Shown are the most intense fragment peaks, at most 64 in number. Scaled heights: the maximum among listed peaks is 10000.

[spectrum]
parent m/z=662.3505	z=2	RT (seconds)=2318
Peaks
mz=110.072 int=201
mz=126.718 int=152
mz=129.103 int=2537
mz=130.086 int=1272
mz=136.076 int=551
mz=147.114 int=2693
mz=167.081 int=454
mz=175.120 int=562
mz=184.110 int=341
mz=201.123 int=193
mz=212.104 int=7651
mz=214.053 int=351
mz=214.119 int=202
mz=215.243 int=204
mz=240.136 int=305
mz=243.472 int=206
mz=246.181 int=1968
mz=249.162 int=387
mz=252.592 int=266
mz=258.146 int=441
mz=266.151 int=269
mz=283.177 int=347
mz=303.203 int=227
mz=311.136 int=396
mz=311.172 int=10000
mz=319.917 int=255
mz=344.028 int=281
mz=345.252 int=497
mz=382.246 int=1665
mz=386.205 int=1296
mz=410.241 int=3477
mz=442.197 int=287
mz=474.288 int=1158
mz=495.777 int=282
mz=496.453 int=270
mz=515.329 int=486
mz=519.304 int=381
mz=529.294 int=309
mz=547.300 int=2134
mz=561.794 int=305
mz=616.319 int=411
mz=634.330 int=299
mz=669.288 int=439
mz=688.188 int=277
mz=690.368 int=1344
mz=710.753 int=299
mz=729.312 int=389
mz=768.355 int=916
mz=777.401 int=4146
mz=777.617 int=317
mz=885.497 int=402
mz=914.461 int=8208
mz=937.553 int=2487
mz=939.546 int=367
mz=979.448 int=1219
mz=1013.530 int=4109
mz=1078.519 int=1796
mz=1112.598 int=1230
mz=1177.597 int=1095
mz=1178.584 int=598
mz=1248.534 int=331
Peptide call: PNVVHSSEEVVK (prob. 99%)
Molecular formula: C57H94N16O20
Monoisotopic mass: 1322.6830 Da
Error: +2.6 ppm
Neutral mass: 1322.686 Da
Explained peaks: y1+ 147.11 | y2+ 246.18 | y3+ 345.25 | y6+ 690.37 | y7+ 777.40 | y8+ 914.46 | y9+ 1013.53 | y10+ 1112.60 | b2+ 212.10 | b3+ 311.17 | b4+ 410.24 | b5+ 547.30 | b6+ 634.33 | b9+ 979.45 | b10+ 1078.52 | b11+ 1177.60 | y1-H2O+ 129.10 | y1-NH3+ 130.09 | b5-H2O+ 529.29 | b6-H2O+ 616.32 | a2+ 184.11 | a3+ 283.18 | a4+ 382.25 | a5+ 519.30 | int. NV 214.12 | immonium H 110.07

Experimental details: Biological source: Homo sapiens. Ion dissociation was performed by HCD.